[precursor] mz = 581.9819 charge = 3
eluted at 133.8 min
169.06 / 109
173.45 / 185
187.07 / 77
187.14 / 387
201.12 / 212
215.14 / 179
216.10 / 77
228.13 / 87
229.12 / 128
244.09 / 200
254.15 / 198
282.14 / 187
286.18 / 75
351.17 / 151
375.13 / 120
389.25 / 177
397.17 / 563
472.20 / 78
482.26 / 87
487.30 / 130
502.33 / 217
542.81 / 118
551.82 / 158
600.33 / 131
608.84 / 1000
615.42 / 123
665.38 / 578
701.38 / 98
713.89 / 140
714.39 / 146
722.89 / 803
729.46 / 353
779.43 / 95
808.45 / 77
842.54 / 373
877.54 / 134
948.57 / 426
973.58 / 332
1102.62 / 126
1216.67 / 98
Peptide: EGLDINEMLNILNKK
Assignment confidence: 0.99
Other candidates: none close
Elemental formula: C75H130N20O25S
Mass error: +0.1 ppm
Matched intensity: 78%
Bond coverage: 11 of 14
From protein: Acetate kinase (ackA, A0A3E2VGQ8)
Order taken from the database: E1-G2, N13-K15
Fragment annotation:
ion	m/z
b2-H2O	169.06
b2	187.07
int(LD-CO)	201.12
int(NE-CO)	216.10
int(IN)	228.13
int(LD)	229.12
int(NE)	244.09
b3-H2O	282.14
int(NEM)	375.13
y3	389.25
b4-H2O	397.17
int(DINE)	472.20
y8++	487.30
y4	502.33
y9-H2O++	542.81
y9++	551.82
y10-NH3++	600.33
y10++	608.84
y5	615.42
y11++	665.38
y12-H2O++	713.89
y12-NH3++	714.39
y12++	722.89
y6	729.46
y13++	779.43
y7	842.54
y8	973.58
y9	1102.62
y10	1216.67

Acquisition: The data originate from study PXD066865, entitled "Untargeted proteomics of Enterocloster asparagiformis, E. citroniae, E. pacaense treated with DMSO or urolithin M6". Digestion was done with trypsin. Instrument = Orbitrap Fusion.